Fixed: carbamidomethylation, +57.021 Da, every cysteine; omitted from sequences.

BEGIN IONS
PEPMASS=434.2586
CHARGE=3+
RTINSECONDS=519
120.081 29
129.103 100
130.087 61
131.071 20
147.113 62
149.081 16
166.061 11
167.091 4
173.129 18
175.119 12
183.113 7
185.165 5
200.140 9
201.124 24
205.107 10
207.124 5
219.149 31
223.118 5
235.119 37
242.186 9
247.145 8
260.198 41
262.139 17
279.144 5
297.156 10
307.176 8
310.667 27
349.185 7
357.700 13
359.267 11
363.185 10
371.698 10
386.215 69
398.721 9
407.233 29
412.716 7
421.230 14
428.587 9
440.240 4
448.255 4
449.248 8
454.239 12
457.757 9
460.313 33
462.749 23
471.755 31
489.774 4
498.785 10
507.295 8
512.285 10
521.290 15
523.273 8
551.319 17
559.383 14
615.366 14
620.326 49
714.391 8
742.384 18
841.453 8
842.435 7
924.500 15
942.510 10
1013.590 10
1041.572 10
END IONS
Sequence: AKREQEVTVLK
How sure: 0.99
Modifications: none
Elemental formula: C56H101N17O18
Precursor mass error: +2.2 ppm
Intensity explained: 55%
Cleavages seen: 8 of 10
Protein: Myosin-11 (Myh11, O08638)
Position in protein: 1170-1180
Residues the ladder does not order: R3-Q5
Labelled peaks: y1 = 147.113, y2 = 260.198, y3 = 359.267, y4 = 460.313, y5 = 559.383, y9^2 = 551.319, y10^2 = 615.366, b2 = 200.140, b5^2 = 307.176, b6 = 742.384, b6^2 = 371.698, b7 = 841.453, b7^2 = 421.230, b8 = 942.510, b8^2 = 471.755, b9 = 1041.572, b9^2 = 521.290, y1-H2O = 129.103, y1-NH3 = 130.087, y2-H2O = 242.186, b2-NH3 = 183.113, b6-NH3^2 = 363.185, b7-NH3^2 = 412.716, b8-H2O = 924.500, b8-H2O^2 = 462.749, b9-H2O^2 = 512.285, a6 = 714.391, precursor-NH3^3 = 428.587, internal VT-CO = 173.129, internal VT = 201.124

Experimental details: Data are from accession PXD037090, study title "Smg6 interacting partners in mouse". Source species: Mus musculus. Experimental condition: material: testis lysate; treatment: immunoprecipitation with anti-SMG7. The peptides come from proteins digested with trypsin. Fragmentation was carried out by HCD, with LTQ Orbitrap Elite as the instrument.